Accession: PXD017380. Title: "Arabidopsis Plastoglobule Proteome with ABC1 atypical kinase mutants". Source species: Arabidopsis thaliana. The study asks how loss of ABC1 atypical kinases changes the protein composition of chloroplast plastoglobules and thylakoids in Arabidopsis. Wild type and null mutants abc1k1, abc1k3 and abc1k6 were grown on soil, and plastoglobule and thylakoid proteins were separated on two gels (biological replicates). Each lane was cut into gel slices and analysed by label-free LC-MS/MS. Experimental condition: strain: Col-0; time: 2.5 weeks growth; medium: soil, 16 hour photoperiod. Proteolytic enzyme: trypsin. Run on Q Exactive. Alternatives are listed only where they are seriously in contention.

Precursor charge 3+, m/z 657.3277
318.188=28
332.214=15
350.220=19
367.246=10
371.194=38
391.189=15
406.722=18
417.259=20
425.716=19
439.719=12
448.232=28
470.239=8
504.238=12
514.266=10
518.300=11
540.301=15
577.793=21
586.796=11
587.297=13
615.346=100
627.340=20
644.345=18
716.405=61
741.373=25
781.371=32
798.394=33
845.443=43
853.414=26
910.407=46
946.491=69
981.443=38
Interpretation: HVLW[Trp->Kynurenin]SNGPETETPTVGNK
Confidence: 0.90
Modified residues: oxidation to kynurenine on W4; Theoretical neutral mass: 1968.9541 Da; Precursor error: +3.6 ppm; Cleavages seen: 11 of 17; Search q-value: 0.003
Annotated peaks: y6 615.346, y9 946.491, y7 716.405, y8 845.443, b6^2 371.194, b7 798.394, b7-NH3 781.371, b8^2 448.232, b6 741.373, y11-H2O^2 577.793, b5 627.340, b3 350.220, b3-H2O 332.214, b4 540.301, b7-NH3^2 391.189, y11^2 iso1 587.297, b9-NH3^2 504.238, b8-NH3^2 439.719, y11^2 586.796, y5 518.300